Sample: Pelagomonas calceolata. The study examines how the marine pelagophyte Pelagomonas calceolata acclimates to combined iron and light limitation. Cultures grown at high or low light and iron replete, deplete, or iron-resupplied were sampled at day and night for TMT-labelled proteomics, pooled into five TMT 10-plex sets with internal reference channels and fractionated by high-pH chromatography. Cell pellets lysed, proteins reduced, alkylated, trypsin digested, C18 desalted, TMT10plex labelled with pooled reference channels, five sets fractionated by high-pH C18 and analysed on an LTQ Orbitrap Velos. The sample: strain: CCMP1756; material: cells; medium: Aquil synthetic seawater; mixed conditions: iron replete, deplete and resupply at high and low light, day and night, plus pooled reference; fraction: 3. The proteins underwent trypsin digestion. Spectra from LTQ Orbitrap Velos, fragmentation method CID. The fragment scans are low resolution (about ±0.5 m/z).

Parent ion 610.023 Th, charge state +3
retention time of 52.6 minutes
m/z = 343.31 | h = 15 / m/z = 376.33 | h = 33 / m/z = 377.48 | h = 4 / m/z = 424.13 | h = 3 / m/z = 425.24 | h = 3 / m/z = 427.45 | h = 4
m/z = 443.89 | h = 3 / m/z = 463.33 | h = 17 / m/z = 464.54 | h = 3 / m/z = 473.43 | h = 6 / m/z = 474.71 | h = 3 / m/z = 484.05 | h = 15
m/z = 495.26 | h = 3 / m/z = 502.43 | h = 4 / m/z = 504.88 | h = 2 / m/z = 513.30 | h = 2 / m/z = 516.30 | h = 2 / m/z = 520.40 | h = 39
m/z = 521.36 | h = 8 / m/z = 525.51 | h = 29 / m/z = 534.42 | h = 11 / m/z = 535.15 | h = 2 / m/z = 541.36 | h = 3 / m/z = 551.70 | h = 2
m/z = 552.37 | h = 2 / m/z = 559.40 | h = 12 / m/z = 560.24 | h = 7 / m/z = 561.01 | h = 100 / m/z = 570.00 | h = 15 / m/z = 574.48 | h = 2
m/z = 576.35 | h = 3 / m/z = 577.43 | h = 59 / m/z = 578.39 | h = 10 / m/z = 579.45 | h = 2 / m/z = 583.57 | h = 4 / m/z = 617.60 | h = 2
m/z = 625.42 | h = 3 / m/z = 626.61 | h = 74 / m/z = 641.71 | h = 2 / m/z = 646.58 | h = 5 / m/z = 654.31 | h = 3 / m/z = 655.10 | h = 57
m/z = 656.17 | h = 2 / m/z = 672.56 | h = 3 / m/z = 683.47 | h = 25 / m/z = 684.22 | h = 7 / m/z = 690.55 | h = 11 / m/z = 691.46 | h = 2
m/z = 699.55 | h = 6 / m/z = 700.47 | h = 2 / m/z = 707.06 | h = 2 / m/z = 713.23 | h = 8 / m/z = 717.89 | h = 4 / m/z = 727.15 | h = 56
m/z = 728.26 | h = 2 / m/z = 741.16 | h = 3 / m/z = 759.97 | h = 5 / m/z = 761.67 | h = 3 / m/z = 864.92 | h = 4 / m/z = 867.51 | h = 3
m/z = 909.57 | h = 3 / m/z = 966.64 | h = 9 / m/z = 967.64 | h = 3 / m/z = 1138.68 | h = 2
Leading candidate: (tmt)-LPGEPSGVTALGGSK(tmt)
Conf.: very high
Mods: a TMT 6/10/11-plex tag on the N-terminus and a TMT 6/10/11-plex tag on K15; Elemental formula: C75[13C]8H140N18[15N]2O25; Intensity explained: 83%; Backbone bonds with an ion: 9 of 14; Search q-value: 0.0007
Annotation: b1+ 343.31; y1+ 376.33; y1+ M+1 377.48; y2+ 463.33; b8++ 484.05; y3-H2O+ 502.43; y3+ 520.40; y3+ M+1 521.36; b9-H2O++ 525.51; b9++ 534.42; y4-H2O+ 559.40; b10-H2O++ 561.01; b10++ 570.00; y4+ 577.43; y4+ M+1 578.39; b11++ 626.61; b12++ 655.10; y5-H2O+ 672.56; b13++ 683.47; y5+ 690.55; y5+ M+1 691.46; b14++ 727.15; y6+ 761.67; b7+ 867.51; b8+ 966.64; b8+ M+1 967.64; b10+ 1138.68